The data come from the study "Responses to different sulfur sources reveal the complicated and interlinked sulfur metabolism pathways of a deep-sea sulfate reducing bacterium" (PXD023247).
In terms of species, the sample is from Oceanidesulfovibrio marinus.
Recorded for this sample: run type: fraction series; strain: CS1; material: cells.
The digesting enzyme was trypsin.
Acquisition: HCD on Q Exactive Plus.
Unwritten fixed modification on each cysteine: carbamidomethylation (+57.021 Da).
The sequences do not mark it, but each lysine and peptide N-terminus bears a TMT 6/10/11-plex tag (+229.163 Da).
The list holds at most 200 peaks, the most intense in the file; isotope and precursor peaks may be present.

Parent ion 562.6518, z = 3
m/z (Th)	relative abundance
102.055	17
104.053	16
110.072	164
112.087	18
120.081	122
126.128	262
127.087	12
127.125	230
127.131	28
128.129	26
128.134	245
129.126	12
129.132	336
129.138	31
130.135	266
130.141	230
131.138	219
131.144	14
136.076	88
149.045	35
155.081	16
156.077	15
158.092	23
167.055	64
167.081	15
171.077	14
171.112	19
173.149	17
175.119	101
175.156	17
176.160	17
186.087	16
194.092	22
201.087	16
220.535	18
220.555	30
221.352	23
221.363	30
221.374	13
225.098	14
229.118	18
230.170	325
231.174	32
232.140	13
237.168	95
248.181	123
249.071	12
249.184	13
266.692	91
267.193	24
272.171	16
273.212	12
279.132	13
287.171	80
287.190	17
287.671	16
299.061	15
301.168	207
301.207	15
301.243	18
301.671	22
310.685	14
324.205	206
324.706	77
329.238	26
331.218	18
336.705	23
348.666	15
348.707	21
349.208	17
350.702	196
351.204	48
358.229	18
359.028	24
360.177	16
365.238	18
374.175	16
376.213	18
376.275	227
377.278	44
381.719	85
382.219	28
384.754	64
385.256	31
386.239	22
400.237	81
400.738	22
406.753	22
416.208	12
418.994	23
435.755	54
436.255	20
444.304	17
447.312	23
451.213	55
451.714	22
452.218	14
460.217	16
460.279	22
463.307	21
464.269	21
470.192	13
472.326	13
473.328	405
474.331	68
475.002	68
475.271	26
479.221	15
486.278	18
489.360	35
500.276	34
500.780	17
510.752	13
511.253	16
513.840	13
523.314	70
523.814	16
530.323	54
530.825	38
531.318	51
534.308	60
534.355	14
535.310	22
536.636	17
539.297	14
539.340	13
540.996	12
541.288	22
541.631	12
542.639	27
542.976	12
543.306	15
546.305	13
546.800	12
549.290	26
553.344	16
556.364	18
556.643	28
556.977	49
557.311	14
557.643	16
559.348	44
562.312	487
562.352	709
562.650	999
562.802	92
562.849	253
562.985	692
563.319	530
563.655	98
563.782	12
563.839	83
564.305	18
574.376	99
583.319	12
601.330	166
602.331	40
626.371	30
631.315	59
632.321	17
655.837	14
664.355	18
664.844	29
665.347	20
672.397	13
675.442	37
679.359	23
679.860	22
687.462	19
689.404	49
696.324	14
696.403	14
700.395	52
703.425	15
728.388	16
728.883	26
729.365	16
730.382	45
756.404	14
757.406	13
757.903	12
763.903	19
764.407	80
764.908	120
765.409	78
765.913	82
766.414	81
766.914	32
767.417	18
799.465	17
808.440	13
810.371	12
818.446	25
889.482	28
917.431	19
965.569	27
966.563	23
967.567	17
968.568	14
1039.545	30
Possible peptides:
1. VMVHLDDDRK	secure
Modifications: only the fixed ones
Matched intensity: 46%
Cleavages seen: 8 of 9
Residues whose order the peaks leave open: L5-D6
Identified fragments: 562.650 -> precursor^3, 562.985 -> precursor^3 isotope, 563.319 -> precursor^3 2nd isotope, 129.132 -> tag reporter, 230.170 -> intact tag, 130.135 -> tag reporter, 126.128 -> tag reporter, 128.134 -> tag reporter, 127.125 -> tag reporter, 130.141 -> tag reporter, 376.275 -> y1, 131.138 -> tag reporter, 324.205 -> y3^2, 110.072 -> imm(H), 563.655 -> precursor^3 3rd isotope, 266.692 -> y2^2, 381.719 -> y4^2, 324.706 -> y3^2 isotope, 556.977 -> precursor-17^3, 377.278 -> y1 isotope, 559.348 -> b3, 231.174 -> intact tag isotope, 129.138 -> tag reporter, 1039.545 -> b7, 382.219 -> y4^2 isotope, 556.643 -> precursor-18^3, 127.131 -> tag reporter, 329.238 -> b1, 128.129 -> tag reporter, 267.193 -> y2^2 isotope, 679.359 -> y9^2, 460.279 -> b2, 679.860 -> y9^2 isotope, 348.707 -> b4^2, 301.243 -> a1, 112.087 -> imm(R-17), 564.305 -> y7^2, 349.208 -> b4^2 isotope, 104.053 -> imm(M), 557.643 -> precursor-17^3 2nd isotope, 696.403 -> b4, 131.144 -> tag reporter, 655.837 -> b9^2, 557.311 -> precursor-17^3 isotope, 129.126 -> tag reporter